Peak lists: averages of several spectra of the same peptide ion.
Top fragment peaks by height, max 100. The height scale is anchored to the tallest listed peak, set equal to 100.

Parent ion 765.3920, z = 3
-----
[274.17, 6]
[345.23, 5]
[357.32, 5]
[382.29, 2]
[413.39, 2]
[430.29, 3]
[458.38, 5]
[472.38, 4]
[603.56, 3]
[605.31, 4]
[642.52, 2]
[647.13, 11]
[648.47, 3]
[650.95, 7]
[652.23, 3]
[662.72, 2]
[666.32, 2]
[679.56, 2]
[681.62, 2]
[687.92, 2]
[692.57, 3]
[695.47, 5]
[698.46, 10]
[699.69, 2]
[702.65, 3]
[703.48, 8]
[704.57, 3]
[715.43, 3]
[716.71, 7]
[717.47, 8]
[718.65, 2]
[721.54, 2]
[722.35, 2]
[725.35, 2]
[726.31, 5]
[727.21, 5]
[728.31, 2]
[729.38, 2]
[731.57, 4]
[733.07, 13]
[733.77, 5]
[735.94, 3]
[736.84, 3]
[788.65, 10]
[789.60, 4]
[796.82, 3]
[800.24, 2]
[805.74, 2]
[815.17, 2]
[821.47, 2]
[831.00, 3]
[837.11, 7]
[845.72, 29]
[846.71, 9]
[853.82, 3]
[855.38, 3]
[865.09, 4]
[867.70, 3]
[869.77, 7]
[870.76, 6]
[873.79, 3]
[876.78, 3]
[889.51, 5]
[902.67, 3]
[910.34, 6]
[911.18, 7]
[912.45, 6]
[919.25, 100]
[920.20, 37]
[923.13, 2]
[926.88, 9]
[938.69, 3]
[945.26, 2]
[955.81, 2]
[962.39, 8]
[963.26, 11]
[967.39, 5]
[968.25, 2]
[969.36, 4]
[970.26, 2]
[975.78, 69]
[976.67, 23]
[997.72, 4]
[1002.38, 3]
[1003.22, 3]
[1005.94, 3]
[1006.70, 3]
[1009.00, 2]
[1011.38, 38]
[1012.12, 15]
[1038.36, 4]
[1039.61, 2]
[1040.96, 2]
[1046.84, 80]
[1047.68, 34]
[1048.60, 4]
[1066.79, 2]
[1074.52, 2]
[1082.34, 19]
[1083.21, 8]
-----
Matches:
1. MAAALFNGLISNNS(+79.97)PLKDPIK [fairly confident]
2. MAAALFNGLIS(+79.97)NNSPLKDPIK [doubtful]
The fragments leave the site open.
PTMs: phosphorylation on S14
Elemental formula: C99H165N26O32PS
Backbone bonds with an ion: 10 of 20
Stretches of unproven order: G8-L9, S11-K17, D18-K21
Peak identities (best match): b3 at 274.17, b4 at 345.23, b5 at 458.38, y4 at 472.38, b6 at 605.31, y11++ at 647.13, y19+++ at 698.46, y12++ at 703.48, p-H3PO4+++ at 733.07, y14++ at 788.65, y15++ at 845.72, b9 at 889.51, y16++ at 919.25, y17-H3PO4++ at 926.88, y18-H3PO4++ at 962.39, y17++ at 975.78, y18++ at 1011.38, y19++ at 1046.84, y20++ at 1082.34

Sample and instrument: Derived from Plasmodium falciparum. The fragments were produced by CID. Fragment masses are of low resolution, good to about 0.5 m/z.